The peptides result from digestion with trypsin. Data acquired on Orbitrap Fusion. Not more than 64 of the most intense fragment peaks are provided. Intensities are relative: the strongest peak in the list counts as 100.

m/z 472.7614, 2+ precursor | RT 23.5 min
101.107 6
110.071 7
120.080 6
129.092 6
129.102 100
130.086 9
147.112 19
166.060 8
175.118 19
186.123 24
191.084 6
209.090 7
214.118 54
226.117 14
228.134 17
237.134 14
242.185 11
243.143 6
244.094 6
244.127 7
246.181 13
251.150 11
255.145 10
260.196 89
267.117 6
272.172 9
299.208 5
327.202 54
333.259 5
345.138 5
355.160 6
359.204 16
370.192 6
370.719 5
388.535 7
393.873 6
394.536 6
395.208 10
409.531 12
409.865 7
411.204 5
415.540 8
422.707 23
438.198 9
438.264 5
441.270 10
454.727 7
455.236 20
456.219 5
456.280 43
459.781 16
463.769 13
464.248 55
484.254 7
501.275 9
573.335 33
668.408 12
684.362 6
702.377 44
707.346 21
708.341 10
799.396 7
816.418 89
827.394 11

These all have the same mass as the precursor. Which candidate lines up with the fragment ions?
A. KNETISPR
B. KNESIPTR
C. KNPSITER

Pick A, KNETISPR. Tally of matched b and y ions: 7 for A, 5 for B and 5 for C.

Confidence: very high
Interpreted peaks:
175.118 y(1)+
272.172 y(2)+
359.204 y(3)+
573.335 y(5)+
702.377 y(6)+
816.418 y(7)+
243.143 b(2)+
255.145 y(2)-NH3+
228.134 y(4)-NH3++
684.362 y(6)-H2O+
799.396 y(7)-NH3+
226.117 b(2)-NH3+
355.160 b(3)-NH3+
101.107 a(1)+
464.248 precursor-NH3++
345.138 internal-NET